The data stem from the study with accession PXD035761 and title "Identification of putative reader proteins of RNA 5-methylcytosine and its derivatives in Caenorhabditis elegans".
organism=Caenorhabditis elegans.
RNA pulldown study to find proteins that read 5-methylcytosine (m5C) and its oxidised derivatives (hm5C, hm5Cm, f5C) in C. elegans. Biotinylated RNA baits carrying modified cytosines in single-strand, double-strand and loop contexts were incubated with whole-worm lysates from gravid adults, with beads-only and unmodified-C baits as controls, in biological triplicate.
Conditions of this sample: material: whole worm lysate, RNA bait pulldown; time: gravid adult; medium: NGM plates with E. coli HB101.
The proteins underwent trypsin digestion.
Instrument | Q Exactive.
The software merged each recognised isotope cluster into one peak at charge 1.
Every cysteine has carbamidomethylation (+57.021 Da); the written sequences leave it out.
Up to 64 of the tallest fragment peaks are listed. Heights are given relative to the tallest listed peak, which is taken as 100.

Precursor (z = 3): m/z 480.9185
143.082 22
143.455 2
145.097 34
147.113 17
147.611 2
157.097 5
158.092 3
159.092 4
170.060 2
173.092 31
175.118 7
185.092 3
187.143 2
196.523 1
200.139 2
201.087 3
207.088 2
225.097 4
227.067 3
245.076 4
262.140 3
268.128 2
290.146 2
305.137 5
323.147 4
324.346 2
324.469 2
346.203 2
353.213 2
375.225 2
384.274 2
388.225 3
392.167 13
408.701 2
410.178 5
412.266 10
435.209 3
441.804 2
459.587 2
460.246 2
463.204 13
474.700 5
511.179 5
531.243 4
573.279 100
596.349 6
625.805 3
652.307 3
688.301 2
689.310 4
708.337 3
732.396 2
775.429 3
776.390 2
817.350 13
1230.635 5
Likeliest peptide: RLAAPSHWM(ox)LDK
Conf.: 0.90
PTMs: oxidation on M9; Molecular formula: C64H101N19O17S; Protein's organism: Caenorhabditis elegans; Measured neutral mass: 1439.734 Da
Ions assigned:
143.082 22 ?
143.455 2 ?
145.097 34 ?
147.113 17 y1
147.611 2 ?
157.097 5 ?
158.092 3 ?
159.092 4 W immonium
170.060 2 ?
173.092 31 ?
175.118 7 ?
185.092 3 ?
187.143 2 ?
196.523 1 ?
200.139 2 ?
201.087 3 ?
207.088 2 ?
225.097 4 ?
227.067 3 ?
245.076 4 ?
262.140 3 y2
268.128 2 ?
290.146 2 ?
305.137 5 ?
323.147 4 ?
324.346 2 ?
324.469 2 ?
346.203 2 ?
353.213 2 ?
375.225 2 y3
384.274 2 a4
388.225 3 ?
392.167 13 ?
408.701 2 ?
410.178 5 ?
412.266 10 b4
435.209 3 ?
441.804 2 ?
459.587 2 precursor-CH4SO 3+
460.246 2 b8 2+
463.204 13 ?
474.700 5 ?
511.179 5 ?
531.243 4 ?
573.279 100 ?
596.349 6 b6
625.805 3 ?
652.307 3 ?
688.301 2 ?
689.310 4 ?
708.337 3 y5
732.396 2 ?
775.429 3 ?
776.390 2 ?
817.350 13 ?
1230.635 5 b11-CH4SO